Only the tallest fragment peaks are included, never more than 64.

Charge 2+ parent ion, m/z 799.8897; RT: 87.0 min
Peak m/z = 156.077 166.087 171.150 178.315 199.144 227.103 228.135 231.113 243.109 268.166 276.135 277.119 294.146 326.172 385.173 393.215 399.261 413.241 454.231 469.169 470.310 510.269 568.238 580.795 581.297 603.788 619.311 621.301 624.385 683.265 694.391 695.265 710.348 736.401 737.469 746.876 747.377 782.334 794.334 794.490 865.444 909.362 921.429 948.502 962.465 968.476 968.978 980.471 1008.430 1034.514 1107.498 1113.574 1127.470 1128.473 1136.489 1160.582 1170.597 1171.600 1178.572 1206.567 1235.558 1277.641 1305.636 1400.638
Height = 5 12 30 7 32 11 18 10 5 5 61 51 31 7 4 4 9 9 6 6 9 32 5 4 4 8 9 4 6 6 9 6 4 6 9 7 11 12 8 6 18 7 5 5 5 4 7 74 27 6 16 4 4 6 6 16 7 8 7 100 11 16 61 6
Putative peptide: VVVDVSHEDPEVQF
Confidence in the match: 99%
Alternative assignments: none found
Modifications: none | Error: +1.5 ppm | Bonds covered: 8 of 13 | Peptide ends: one end was not made by the enzyme | Residues whose order the peaks leave open: V3-D4, V5-H7, P10-E11
Fragment assignments:
m/z 166.087: y1
m/z 171.150: a2
m/z 199.144: b2
m/z 227.103: internal PE
m/z 228.135: internal VQ
m/z 276.135: y2-H2O
m/z 277.119: y2-NH3
m/z 294.146: y2
m/z 326.172: internal PEV
m/z 393.215: y3
m/z 413.241: b4
m/z 454.231: internal PEVQ
m/z 469.169: internal SHED
m/z 603.788: b11++
m/z 619.311: y5
m/z 736.401: b7
m/z 865.444: b8
m/z 962.465: b9-H2O
m/z 980.471: b9
m/z 1178.572: a11
m/z 1206.567: b11
m/z 1277.641: a12
m/z 1305.636: b12
m/z 1400.638: y12

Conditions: Sample: Homo sapiens. The sample: method: Orbitrap Fusion Lumos, chymotrypsin digest, EThcD. Cleavage enzyme: chymotrypsin. Which fragmentation method? HCD.